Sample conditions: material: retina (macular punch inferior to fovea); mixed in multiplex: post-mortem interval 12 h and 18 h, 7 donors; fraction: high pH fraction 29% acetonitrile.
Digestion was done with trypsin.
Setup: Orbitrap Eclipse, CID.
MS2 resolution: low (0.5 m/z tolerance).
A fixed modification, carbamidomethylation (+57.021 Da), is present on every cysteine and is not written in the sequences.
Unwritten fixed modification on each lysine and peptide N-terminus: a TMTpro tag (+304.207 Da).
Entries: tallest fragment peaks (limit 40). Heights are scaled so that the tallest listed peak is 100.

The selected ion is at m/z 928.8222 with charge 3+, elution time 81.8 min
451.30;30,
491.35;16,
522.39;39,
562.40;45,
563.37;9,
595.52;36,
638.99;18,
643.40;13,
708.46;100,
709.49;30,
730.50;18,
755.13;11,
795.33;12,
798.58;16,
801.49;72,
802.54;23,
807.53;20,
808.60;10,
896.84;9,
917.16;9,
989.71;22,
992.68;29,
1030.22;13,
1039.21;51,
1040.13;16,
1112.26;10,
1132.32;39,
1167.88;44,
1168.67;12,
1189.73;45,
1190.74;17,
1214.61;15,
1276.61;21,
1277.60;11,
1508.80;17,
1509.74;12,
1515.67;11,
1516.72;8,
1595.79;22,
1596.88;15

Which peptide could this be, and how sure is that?
SVAPAAPTSCDFSPGDLVWAK
Reliability: confident
Not ruled out: none

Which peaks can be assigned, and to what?
708.46 y3, 801.49 b6, 1039.21 b18²⁺, 1189.73 y8, 562.40 b3, 1167.88 b20²⁺, 522.39 y2, 1132.32 b19²⁺, 595.52 y8²⁺, 451.30 y1, 709.49 y3 isotope, 992.68 y15²⁺, 802.54 b6 isotope, 989.71 b17²⁺, 1595.79 b13, 1276.61 y9, 807.53 y4, 638.99 y9²⁺, 730.50 b5, 1190.74 y8 isotope, 1508.80 b12, 491.35 b2, 798.58 b13²⁺, 1596.88 b13 isotope, 1030.22 b18-H2O²⁺, 1509.74 b12 isotope, 1277.60 y9 isotope, 755.13 b12²⁺, 1112.26 y18²⁺, 808.60 y4 isotope, 563.37 b3 isotope